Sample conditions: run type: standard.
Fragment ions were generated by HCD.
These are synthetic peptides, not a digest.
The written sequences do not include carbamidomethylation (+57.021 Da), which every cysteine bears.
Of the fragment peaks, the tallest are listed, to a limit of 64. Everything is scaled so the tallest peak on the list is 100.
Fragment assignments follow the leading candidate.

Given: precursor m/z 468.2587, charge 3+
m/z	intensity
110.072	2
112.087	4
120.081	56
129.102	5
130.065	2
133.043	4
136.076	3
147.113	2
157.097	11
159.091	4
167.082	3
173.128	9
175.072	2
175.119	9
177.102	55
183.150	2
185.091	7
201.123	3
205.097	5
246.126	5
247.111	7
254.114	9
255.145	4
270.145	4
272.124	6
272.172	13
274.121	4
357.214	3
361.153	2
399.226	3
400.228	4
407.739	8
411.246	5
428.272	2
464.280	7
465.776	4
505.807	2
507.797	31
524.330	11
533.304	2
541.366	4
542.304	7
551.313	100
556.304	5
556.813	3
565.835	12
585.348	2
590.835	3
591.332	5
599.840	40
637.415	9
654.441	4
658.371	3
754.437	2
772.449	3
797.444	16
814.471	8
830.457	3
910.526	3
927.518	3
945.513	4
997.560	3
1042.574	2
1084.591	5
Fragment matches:
mz,ion
112.087,imm. R-17
120.081,imm. F
133.043,imm. C(cam)
157.097,int. PS-28
167.082,int. PS-18
173.128,int. SI-28
175.072,int. SS
175.119,y1
177.102,a2
185.091,int. PS
201.123,int. SI
205.097,b2
246.126,int. IC-28
254.114,int. PSS-18
255.145,y2-17
272.124,int. PSS
272.172,y2
274.121,int. IC
361.153,int. SIC
399.226,y6-17(2+)
400.228,y10(3+)
407.739,y6(2+)
411.246,y3-17
428.272,y3
464.280,y7(2+)
507.797,y8(2+)
524.330,y4-17
542.304,y9-18(2+)
551.313,y9(2+)
590.835,y10-18(2+)
591.332,y10-17(2+)
599.840,y10(2+)
637.415,y5-17
654.441,y5
797.444,y6-17
814.471,y6
910.526,y7-17
997.560,y8-17
1084.591,y9-17
Match: GFPSSICLLRPR (prob. 99%)
Monoisotopic mass: 1401.7551 Da
Matched intensity: 85%
Backbone bonds with an ion: 9 of 11
Residues the ladder does not order: G1-F2